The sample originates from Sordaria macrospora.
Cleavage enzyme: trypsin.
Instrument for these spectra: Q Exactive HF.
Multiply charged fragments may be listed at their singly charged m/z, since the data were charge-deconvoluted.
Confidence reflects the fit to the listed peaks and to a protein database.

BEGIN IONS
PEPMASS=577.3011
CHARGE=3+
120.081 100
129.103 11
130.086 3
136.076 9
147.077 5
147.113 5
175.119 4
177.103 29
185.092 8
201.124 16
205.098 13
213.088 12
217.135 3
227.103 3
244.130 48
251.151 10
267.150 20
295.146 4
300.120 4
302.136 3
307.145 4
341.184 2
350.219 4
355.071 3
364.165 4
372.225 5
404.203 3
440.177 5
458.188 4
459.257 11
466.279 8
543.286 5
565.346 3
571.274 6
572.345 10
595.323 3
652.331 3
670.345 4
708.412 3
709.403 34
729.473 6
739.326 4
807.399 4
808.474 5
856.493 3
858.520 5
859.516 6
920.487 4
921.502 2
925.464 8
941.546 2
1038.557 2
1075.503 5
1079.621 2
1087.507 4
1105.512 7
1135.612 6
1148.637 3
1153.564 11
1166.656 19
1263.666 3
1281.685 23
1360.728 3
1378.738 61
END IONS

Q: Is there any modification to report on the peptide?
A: No, nothing to report.

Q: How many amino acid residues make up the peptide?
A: It has 16 residues.

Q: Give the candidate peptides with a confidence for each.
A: GFFPDSGTLVHLSKPQ, 0.99

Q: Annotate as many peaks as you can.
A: imm. F 120.081, y1 147.077, a2 177.103, internal PD-CO 185.092, internal LS 201.124, b2 205.098, internal PD 213.088, y2-NH3 227.103, y2 244.130, internal HL 251.151, internal FF-CO 267.150, internal FF 295.146, internal PDS 300.120, internal LVH 350.219, y3 372.225, internal PDSGT 458.188, y4 459.257, internal HLSK 466.279, internal PDSGTL 571.274, y5 572.345, y6 709.403, y7 808.474, y10 1079.621, y11-H2O 1148.637, y11 1166.656, y12-H2O 1263.666, y12 1281.685, y13-H2O 1360.728, y13 1378.738

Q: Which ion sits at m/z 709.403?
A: Identity of m/z 709.403: y6 - the last 6 residues (HLSKPQ), charge 1+.